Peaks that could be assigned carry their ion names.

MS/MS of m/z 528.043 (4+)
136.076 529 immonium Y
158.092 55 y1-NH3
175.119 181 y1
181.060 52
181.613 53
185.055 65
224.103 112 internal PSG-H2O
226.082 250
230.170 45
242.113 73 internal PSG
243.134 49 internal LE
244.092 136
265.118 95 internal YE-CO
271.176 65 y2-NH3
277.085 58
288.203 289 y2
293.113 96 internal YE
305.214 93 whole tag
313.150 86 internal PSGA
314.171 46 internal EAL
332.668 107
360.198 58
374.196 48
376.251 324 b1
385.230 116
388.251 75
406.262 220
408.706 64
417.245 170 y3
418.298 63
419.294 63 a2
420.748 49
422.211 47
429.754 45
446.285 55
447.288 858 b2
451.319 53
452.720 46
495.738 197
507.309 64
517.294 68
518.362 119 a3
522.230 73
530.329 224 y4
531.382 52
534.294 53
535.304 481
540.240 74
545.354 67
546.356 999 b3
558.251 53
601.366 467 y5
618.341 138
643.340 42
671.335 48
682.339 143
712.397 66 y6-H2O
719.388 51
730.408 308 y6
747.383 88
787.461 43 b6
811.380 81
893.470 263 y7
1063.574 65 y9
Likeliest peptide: (tmtpro)-AAVPSGASTGIYEALELR (prob. 0.99)
Mods: a TMTpro tag on the N-terminus | Elemental formula: C87[13C]7H154N22[15N]2O30 | Monoisotopic mass: 2108.1438 Da | Matched intensity: 62% | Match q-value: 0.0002

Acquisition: The sample was taken from Homo sapiens. Sample conditions: material: Merkel cell carcinoma cells. Digestion protease: trypsin. The peptide ions were fragmented by HCD; the mass spectrometer was Orbitrap Eclipse.